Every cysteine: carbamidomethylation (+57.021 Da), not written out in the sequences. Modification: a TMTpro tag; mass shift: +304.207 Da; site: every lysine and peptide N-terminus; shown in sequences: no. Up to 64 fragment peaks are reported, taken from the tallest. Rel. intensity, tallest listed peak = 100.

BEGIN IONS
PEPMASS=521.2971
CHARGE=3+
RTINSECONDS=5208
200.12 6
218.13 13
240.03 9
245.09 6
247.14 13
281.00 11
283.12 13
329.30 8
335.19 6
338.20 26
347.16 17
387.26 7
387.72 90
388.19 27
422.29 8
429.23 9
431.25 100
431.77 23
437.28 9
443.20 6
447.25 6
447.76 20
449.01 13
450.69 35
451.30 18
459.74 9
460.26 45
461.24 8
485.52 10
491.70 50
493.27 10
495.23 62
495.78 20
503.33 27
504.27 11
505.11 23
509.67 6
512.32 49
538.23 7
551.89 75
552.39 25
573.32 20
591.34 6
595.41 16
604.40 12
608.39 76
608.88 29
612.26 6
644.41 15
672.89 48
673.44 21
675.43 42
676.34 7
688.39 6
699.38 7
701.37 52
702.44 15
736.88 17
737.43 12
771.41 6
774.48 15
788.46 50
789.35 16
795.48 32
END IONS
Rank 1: AVEAVSGALLEQA
P(correct): 99%
Not ruled out: n/a
Theoretical neutral mass: 1560.8684 Da | Backbone bonds with an ion: 10 of 12 | Source protein: Chaperonin GroEL (groEL, A0A291QB28) | Observed mass: 1560.869 Da | Peptide ends: one end was not made by the enzyme
What each peak is: 218.13 = y2, 347.16 = y3, 460.26 = y4, 573.32 = y5, 644.41 = y6, 701.37 = y7, 788.46 = y8, 604.40 = b3, 675.43 = b4, 774.48 = b5, 431.25 = b6²⁺, 459.74 = b7²⁺, 495.23 = b8²⁺, 551.89 = b9²⁺, 608.39 = b10²⁺, 672.89 = b11²⁺, 736.88 = b12²⁺, 200.12 = y2-H2O, 443.20 = y4-NH3, 771.41 = y8-NH3, 422.29 = b6-H2O²⁺, 447.25 = a2, 461.24 = y4 iso1, 676.34 = b4 iso1, 702.44 = y7 iso1, 789.35 = y8 iso1

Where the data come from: Sample source (organism): Streptomyces formicae. Recorded for this sample: material: whole-cell biomass; medium: SFM agar; time: 5 days growth. Digestion enzyme: trypsin. Spectra were recorded on Orbitrap Eclipse using CID fragmentation. Fragment tolerance: 0.5 m/z.